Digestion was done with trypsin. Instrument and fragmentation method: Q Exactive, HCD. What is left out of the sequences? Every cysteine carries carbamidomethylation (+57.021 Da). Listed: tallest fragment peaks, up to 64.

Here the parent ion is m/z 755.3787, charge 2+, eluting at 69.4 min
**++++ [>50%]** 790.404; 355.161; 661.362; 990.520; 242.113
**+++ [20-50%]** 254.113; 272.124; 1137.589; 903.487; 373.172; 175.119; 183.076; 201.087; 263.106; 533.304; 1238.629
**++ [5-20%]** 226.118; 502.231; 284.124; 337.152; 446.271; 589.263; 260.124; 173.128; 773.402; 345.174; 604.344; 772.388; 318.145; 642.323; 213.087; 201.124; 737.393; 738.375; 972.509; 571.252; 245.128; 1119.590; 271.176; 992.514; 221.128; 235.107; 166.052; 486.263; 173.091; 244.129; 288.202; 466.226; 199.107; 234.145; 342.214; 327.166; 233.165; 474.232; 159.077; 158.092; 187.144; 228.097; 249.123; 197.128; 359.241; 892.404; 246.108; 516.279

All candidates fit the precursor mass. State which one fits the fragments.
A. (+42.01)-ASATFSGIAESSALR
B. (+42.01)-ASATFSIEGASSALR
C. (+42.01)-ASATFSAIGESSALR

B fits best.

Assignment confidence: very strong
Fragment matches: {"175.119": "y1", "288.202": "y2", "359.241": "y3", "446.271": "y4", "533.304": "y5", "604.344": "y6", "661.362": "y7", "790.404": "y8", "903.487": "y9", "990.520": "y10", "1137.589": "y11", "1238.629": "y12", "201.087": "b2", "272.124": "b3", "373.172": "b4", "158.092": "y1-NH3", "271.176": "y2-NH3", "342.214": "y3-NH3", "516.279": "y5-NH3", "772.388": "y8-H2O", "972.509": "y10-H2O", "183.076": "b2-H2O", "254.113": "b3-H2O", "355.161": "b4-H2O", "502.231": "b5-H2O", "589.263": "b6-H2O", "173.091": "a2", "244.129": "a3", "345.174": "a4", "159.077": "SA internal", "173.128": "SI-CO internal", "201.124": "SI internal", "221.128": "TF-CO internal", "228.097": "ASS-H2O internal", "235.107": "FS internal", "242.113": "SAT-H2O internal", "246.108": "ASS internal", "249.123": "TF internal", "260.124": "SAT internal"}